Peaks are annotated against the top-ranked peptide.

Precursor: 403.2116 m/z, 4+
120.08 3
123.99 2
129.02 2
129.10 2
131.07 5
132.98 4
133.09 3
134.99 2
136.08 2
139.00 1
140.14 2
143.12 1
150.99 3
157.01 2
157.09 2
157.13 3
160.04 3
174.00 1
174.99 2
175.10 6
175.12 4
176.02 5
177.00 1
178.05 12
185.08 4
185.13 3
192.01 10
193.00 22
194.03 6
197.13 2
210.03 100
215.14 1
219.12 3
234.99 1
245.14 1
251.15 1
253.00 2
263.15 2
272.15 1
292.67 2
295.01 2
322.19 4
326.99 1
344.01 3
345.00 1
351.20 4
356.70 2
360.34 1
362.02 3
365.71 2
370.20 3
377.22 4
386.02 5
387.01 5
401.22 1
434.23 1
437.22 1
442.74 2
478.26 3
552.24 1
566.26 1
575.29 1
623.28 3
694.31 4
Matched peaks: 175.12: y1; 377.22: y3; 478.26: y4; 251.15: b2; 365.71: b6^2; 401.22: b7^2; 370.20: b3-H2O; 292.67: b5-H2O^2; 356.70: b6-H2O^2; 442.74: b8-H2O^2
Ranked matches: {"HIHITQATETTTTR": "90%"}
Elemental formula: C67H112N22O24; Calculated monoisotopic mass: 1608.8220 Da; Mass error: -2.9 ppm; Intensity explained: 8%; Cleavages seen: 6 of 13; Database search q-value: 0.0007; Observed mass: 1608.817 Da

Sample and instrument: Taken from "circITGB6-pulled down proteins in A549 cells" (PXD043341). The origin of the sample is Homo sapiens. Protein cleavage by trypsin. Precursors were fragmented using HCD; instrument: Q Exactive.